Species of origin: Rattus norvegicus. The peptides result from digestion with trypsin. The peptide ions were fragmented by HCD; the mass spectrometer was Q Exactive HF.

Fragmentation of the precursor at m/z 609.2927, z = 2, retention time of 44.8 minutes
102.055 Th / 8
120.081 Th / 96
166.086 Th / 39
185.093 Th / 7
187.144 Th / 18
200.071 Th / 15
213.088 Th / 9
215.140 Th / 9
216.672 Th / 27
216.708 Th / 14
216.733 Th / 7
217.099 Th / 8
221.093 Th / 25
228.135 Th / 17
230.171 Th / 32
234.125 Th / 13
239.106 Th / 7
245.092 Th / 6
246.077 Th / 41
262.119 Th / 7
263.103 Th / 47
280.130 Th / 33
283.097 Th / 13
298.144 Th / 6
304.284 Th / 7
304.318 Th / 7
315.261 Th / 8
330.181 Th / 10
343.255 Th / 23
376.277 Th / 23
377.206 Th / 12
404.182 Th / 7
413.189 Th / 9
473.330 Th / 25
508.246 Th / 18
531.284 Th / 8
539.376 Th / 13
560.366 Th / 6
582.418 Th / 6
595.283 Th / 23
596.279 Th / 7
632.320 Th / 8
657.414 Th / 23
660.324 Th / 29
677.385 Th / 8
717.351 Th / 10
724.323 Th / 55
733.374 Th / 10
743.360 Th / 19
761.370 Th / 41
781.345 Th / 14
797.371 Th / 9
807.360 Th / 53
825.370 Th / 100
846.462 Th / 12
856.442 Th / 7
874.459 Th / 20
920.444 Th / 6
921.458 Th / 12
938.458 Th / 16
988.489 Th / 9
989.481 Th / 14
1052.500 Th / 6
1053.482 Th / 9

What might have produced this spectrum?
(+229.16)-M(+15.99)MSETLNF (95%)

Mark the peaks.
  102.06 imm E
  120.08 imm F
  166.09 y(1)
  187.14 internal TL-CO
  215.14 internal TL
  228.14 internal LN
  230.17 cleaved tag
  262.12 y(2)-H2O
  263.10 y(2)-NH3
  280.13 y(2)
  377.21 b(1)
  508.25 b(2)
  531.28 b(3)-CH4SO
  595.28 b(3)
  660.32 b(4)-CH4SO
  724.32 b(4)
  761.37 b(5)-CH4SO
  797.37 a(5)
  807.36 b(5)-H2O
  825.37 b(5)
  874.46 b(6)-CH4SO
  920.44 b(6)-H2O
  938.46 b(6)
  1052.50 b(7)

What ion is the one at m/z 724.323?
The ion b(4) accounts for m/z 724.323: the first 4 residues (MMSE), charge 1+.

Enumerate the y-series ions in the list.
y1 and y2.